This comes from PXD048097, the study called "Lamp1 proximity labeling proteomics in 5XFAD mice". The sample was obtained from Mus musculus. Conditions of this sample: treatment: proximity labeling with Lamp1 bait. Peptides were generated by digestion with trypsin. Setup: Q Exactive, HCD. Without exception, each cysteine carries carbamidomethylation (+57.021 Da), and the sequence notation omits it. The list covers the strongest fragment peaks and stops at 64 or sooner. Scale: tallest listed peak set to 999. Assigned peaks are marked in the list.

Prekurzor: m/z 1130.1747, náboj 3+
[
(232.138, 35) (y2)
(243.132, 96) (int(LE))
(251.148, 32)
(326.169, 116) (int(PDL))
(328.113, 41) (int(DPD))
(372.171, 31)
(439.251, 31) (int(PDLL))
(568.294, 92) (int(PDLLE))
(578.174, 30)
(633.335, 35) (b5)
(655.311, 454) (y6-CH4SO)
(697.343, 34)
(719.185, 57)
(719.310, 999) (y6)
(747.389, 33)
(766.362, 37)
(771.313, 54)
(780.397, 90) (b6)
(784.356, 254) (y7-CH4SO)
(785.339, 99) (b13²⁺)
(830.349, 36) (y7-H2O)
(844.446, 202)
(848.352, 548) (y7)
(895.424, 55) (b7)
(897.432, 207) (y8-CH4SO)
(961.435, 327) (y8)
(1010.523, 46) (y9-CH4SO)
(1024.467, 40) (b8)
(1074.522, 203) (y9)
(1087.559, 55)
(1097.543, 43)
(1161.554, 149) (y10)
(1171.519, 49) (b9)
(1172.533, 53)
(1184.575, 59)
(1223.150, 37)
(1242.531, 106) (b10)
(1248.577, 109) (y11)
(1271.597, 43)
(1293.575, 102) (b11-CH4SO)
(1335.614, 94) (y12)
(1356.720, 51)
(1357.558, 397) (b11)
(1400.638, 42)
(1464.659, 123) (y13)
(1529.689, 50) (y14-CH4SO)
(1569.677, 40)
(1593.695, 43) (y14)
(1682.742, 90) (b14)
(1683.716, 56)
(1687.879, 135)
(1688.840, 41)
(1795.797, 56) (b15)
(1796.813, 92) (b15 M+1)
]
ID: KTQQFFDEM[Oxidation]ADPDLLEESSSLLEPNEM[Oxidation]GR (confidence 0.99)
Mods: oxidation on M9 and oxidation on M27 | Error: -2.9 ppm | Share of listed intensity explained: 82% | Backbone bonds with an ion: 19 of 28 | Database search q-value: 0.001